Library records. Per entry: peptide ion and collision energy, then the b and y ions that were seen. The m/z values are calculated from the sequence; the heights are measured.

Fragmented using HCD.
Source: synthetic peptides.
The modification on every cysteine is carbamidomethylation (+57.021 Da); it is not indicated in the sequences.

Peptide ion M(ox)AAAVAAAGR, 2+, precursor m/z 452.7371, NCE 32
-----
1. mz: 175.119, int: 15 = y1
2. mz: 219.080, int: 78 = b2
3. mz: 290.117, int: 37 = b3
4. mz: 303.178, int: 10 = y3
5. mz: 361.154, int: 14 = b4
6. mz: 374.215, int: 21 = y4
7. mz: 445.252, int: 75 = y5
8. mz: 544.320, int: 51 = y6
9. mz: 615.357, int: 92 = y7
10. mz: 686.394, int: 100 = y8
11. mz: 757.432, int: 25 = y9
-----

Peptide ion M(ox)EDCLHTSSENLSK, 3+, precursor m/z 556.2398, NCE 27
-----
1. mz: 147.113, int: 11 = y1
2. mz: 234.145, int: 16 = y2
3. mz: 277.085, int: 14 = b2
4. mz: 347.229, int: 3 = y3
5. mz: 392.112, int: 5 = b3
6. mz: 401.647, int: 11 = b6 2+
7. mz: 452.170, int: 3 = b7 2+
8. mz: 461.272, int: 11 = y4
9. mz: 501.746, int: 32 = y9 2+
10. mz: 558.288, int: 14 = y10 2+
11. mz: 590.314, int: 5 = y5
12. mz: 638.304, int: 30 = y11 2+
13. mz: 660.745, int: 11 = b11 2+
14. mz: 665.227, int: 3 = b5
15. mz: 677.346, int: 14 = y6
16. mz: 695.817, int: 100 = y12 2+
17. mz: 760.338, int: 43 = y13 2+
18. mz: 764.378, int: 22 = y7
19. mz: 865.426, int: 30 = y8
20. mz: 1002.485, int: 3 = y9
-----

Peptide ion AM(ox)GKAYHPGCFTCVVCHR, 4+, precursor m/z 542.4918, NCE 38
-----
1. mz: 175.119, int: 46 = y1
2. mz: 219.080, int: 11 = b2
3. mz: 236.608, int: 6 = y3 2+
4. mz: 276.101, int: 2 = b3
5. mz: 286.142, int: 6 = y4 2+
6. mz: 312.178, int: 21 = y2
7. mz: 388.181, int: 5 = b7 2+
8. mz: 404.196, int: 2 = b4
9. mz: 415.692, int: 2 = y6 2+
10. mz: 446.530, int: 3 = b12 3+
11. mz: 465.219, int: 6 = b9 2+
12. mz: 466.215, int: 2 = y7 2+
13. mz: 472.209, int: 95 = y3
14. mz: 475.233, int: 3 = b5
15. mz: 545.234, int: 26 = b10 2+
16. mz: 571.277, int: 100 = y4
17. mz: 618.768, int: 10 = b11 2+
18. mz: 619.263, int: 7 = b16 3+
19. mz: 638.297, int: 5 = b6
20. mz: 648.276, int: 6 = y10 2+
21. mz: 669.292, int: 3 = b12 2+
22. mz: 670.345, int: 32 = y5
23. mz: 696.802, int: 5 = y11 2+
24. mz: 749.307, int: 2 = b13 2+
25. mz: 775.356, int: 21 = b7
26. mz: 830.376, int: 25 = y6
27. mz: 931.424, int: 15 = y7
28. mz: 1078.492, int: 4 = y8
29. mz: 1295.544, int: 2 = y10
30. mz: 1392.597, int: 2 = y11
-----

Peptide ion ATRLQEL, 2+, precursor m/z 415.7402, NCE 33
-----
1. mz: 132.102, int: 69 = y1
2. mz: 173.092, int: 14 = b2
3. mz: 285.672, int: 3 = b5 2+
4. mz: 329.193, int: 47 = b3
5. mz: 442.277, int: 36 = b4
6. mz: 570.336, int: 100 = b5
7. mz: 658.388, int: 22 = y5
8. mz: 699.378, int: 69 = b6
9. mz: 759.436, int: 17 = y6
-----

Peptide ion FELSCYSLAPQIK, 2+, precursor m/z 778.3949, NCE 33
-----
1. mz: 147.113, int: 5 = y1
2. mz: 260.197, int: 9 = y2
3. mz: 277.118, int: 72 = b2
4. mz: 388.255, int: 2 = y3
5. mz: 390.202, int: 9 = b3
6. mz: 477.234, int: 4 = b4
7. mz: 485.308, int: 100 = y4
8. mz: 540.281, int: 1 = y9 2+
9. mz: 556.345, int: 24 = y5
10. mz: 637.265, int: 1 = b5
11. mz: 669.429, int: 9 = y6
12. mz: 756.461, int: 28 = y7
13. mz: 919.525, int: 23 = y8
14. mz: 1079.555, int: 14 = y9
15. mz: 1166.587, int: 25 = y10
16. mz: 1279.672, int: 9 = y11
-----

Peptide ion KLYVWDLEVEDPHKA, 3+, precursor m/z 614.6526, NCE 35
-----
1. mz: 218.150, int: 36 = y2
2. mz: 226.634, int: 17 = y4 2+
3. mz: 242.186, int: 9 = b2
4. mz: 284.148, int: 3 = y5 2+
5. mz: 345.702, int: 3 = b5 2+
6. mz: 348.669, int: 2 = y6 2+
7. mz: 355.209, int: 27 = y3
8. mz: 398.203, int: 10 = y7 2+
9. mz: 403.216, int: 3 = b6 2+
10. mz: 405.250, int: 11 = b3
11. mz: 452.262, int: 100 = y4
12. mz: 462.725, int: 2 = y8 2+
13. mz: 504.318, int: 20 = b4
14. mz: 519.267, int: 2 = y9 2+
15. mz: 567.289, int: 11 = y5
16. mz: 669.820, int: 2 = y11 2+
17. mz: 690.397, int: 6 = b5
18. mz: 696.331, int: 20 = y6
19. mz: 795.400, int: 20 = y7
20. mz: 805.424, int: 37 = b6
21. mz: 918.508, int: 11 = b7
22. mz: 924.442, int: 11 = y8
23. mz: 1037.526, int: 2 = y9
24. mz: 1047.551, int: 9 = b8
25. mz: 1152.553, int: 1 = y10
-----

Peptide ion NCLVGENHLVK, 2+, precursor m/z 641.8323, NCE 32
-----
1. mz: 147.113, int: 16 = y1
2. mz: 246.181, int: 7 = y2
3. mz: 275.081, int: 100 = b2
4. mz: 359.265, int: 4 = y3
5. mz: 388.165, int: 64 = b3
6. mz: 398.719, int: 2 = y7 2+
7. mz: 448.253, int: 2 = y8 2+
8. mz: 487.233, int: 5 = b4
9. mz: 496.324, int: 7 = y4
10. mz: 519.245, int: 1 = b9 2+
11. mz: 584.811, int: 4 = y10 2+
12. mz: 610.367, int: 11 = y5
13. mz: 739.410, int: 6 = y6
14. mz: 796.431, int: 82 = y7
15. mz: 895.500, int: 68 = y8
16. mz: 924.399, int: 2 = b8
17. mz: 1008.584, int: 42 = y9
18. mz: 1037.483, int: 3 = b9
19. mz: 1136.552, int: 3 = b10
-----

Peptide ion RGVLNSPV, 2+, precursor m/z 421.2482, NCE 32
-----
1. mz: 118.086, int: 2 = y1
2. mz: 215.139, int: 100 = y2
3. mz: 302.171, int: 7 = y3
4. mz: 313.198, int: 14 = b3
5. mz: 426.282, int: 24 = b4
6. mz: 540.325, int: 43 = b5
7. mz: 627.357, int: 61 = b6
8. mz: 628.366, int: 16 = y6
-----

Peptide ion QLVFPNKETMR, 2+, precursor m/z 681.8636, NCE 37
-----
1. mz: 175.119, int: 29 = y1
2. mz: 242.150, int: 33 = b2
3. mz: 306.159, int: 2 = y2
4. mz: 341.218, int: 16 = b3
5. mz: 389.697, int: 2 = y6 2+
6. mz: 407.207, int: 10 = y3
7. mz: 438.224, int: 15 = y7 2+
8. mz: 511.758, int: 7 = y8 2+
9. mz: 536.250, int: 8 = y4
10. mz: 664.345, int: 12 = y5
11. mz: 778.388, int: 11 = y6
12. mz: 875.440, int: 100 = y7
13. mz: 1022.509, int: 51 = y8
14. mz: 1121.577, int: 33 = y9
-----

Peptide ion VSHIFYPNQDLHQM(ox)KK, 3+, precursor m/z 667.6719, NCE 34
-----
1. mz: 147.113, int: 26 = y1
2. mz: 187.108, int: 6 = b2
3. mz: 275.208, int: 9 = y2
4. mz: 324.167, int: 100 = b3
5. mz: 344.184, int: 9 = y5 2+
6. mz: 400.726, int: 6 = y6 2+
7. mz: 422.243, int: 9 = y3
8. mz: 437.251, int: 26 = b4
9. mz: 522.269, int: 3 = y8 2+
10. mz: 550.302, int: 11 = y4
11. mz: 579.290, int: 6 = y9 2+
12. mz: 584.319, int: 29 = b5
13. mz: 627.817, int: 97 = y10 2+
14. mz: 687.361, int: 20 = y5
15. mz: 709.348, int: 29 = y11 2+
16. mz: 747.382, int: 29 = b6
17. mz: 782.882, int: 20 = y12 2+
18. mz: 800.445, int: 14 = y6
19. mz: 839.424, int: 9 = y13 2+
20. mz: 915.472, int: 11 = y7
21. mz: 1043.530, int: 6 = y8
22. mz: 1157.573, int: 3 = y9
23. mz: 1201.564, int: 3 = b10
24. mz: 1254.626, int: 29 = y10
-----